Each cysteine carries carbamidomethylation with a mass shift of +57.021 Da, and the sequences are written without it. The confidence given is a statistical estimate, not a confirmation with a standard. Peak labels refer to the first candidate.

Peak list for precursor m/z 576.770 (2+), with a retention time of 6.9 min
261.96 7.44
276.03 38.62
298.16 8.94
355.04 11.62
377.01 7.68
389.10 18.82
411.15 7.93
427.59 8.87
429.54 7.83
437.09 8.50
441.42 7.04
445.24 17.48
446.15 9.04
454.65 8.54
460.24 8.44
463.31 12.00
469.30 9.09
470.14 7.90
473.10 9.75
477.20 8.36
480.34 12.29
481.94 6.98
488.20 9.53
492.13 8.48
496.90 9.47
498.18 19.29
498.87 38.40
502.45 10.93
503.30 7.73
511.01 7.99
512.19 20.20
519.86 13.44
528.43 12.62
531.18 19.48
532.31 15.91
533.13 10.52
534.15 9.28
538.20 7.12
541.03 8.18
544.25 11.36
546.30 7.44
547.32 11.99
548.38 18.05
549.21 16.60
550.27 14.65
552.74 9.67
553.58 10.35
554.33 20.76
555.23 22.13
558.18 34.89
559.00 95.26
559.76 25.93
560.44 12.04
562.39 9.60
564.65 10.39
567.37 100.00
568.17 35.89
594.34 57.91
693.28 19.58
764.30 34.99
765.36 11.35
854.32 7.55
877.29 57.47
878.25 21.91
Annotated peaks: 261.96 is y(2) +DK, 377.01 is y(3) +D, 594.34 is y(5) +GC, 693.28 is y(6) +V, 764.30 is y(7) +A, 877.29 is y(8) +I, 276.03 is b(2) +FQ, 389.10 is b(3) +I, 460.24 is b(4) +A, 567.37 is parent-H2O²⁺, 765.36 is y(7) isotope, 878.25 is y(8) isotope
Leading candidate: FQIAVGCDDK - 0.99
Bond coverage: 6 of 9
Cleavage: one end was not made by the enzyme

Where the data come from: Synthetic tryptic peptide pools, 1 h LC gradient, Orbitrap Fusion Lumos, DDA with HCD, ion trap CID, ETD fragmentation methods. Recorded for this sample: run type: standard; material: synthetic tryptic peptide pool. Fragmentation was done with CID. Fragments were measured at unit resolution, so match them within 0.5 m/z. The peptides are synthetic standards.